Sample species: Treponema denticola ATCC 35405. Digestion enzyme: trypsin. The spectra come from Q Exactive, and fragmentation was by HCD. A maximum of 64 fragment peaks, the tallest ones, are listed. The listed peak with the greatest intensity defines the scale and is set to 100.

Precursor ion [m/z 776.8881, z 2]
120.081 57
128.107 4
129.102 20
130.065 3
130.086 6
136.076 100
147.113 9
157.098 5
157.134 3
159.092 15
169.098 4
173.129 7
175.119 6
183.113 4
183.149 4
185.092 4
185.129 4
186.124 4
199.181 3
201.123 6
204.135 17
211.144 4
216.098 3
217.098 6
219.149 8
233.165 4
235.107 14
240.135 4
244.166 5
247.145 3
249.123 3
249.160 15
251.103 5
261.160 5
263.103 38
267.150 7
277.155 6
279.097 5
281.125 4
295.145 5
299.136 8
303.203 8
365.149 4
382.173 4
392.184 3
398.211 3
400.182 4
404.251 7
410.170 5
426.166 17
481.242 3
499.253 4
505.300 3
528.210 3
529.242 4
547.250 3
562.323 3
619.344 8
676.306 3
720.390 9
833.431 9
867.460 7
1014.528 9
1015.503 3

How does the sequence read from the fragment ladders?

The precursor has m/z 776.8881 and charge 2+, which gives a neutral mass of 1551.762 Da.

y ladder as read from the C-terminus, with water plus a proton (19.018) as the base:
y1 147.113: +128.095 = K
y2 204.135: +57.022 = G
y3 303.203: +99.068 = V
y4 404.251: +101.048 = T
y5 505.300: +101.049 = T
y6 562.323: +57.023 = G
y7 619.344: +57.021 = G
y8 720.390: +101.046 = T
y9 867.460: +147.070 = F
y10 1014.528: +147.068 = F
Last y -> MH+ (whole peptide): 538.24 = an unread stretch

Start at 1.007 (a proton) and follow the b series from the N-terminus:
b2 263.103: +262.096 = perhaps D + F, or M + M (order unknown)
b3 426.166: +163.063 = Y

From b 426.166, y 1014.528 and the neutral mass: 113.08 = L/I

So far the sequence reads [262.096 Da]YLFFTGGTTVGK, with masses in place of the unread parts. I and L are not distinguished.

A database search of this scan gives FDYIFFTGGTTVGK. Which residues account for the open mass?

- FD: calculated 262.095, observed 262.096
Whole peptide: calculated 1551.761 Da, measured 1551.762.

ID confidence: firm
Annotation: Imm-Y 136.076 | Imm-F 120.081 | b2 263.103 | y1-H2O 129.102 | y2 204.135 | b3 426.166 | int YI-CO 249.160 | a2 235.107 | y1 147.113 | y8 720.390 | y10 1014.528 | y7 619.344 | y3 303.203 | int TV-CO 173.129 | y4 404.251 | y9 867.460 | int FF-CO 267.150 | int YI 277.155 | y1-NH3 130.086 | int TV 201.123 | int DY 279.097 | int FF 295.145 | int VG 157.098 | int DY-CO 251.103 | int IF 261.160 | y2-H2O 186.124 | int IF-CO 233.165 | y10-NH3++ 499.253 | int TV-H2O 183.113 | int FT 249.123 | y5 505.300 | y6 562.323 | int DYI 392.184 | int TGG 216.098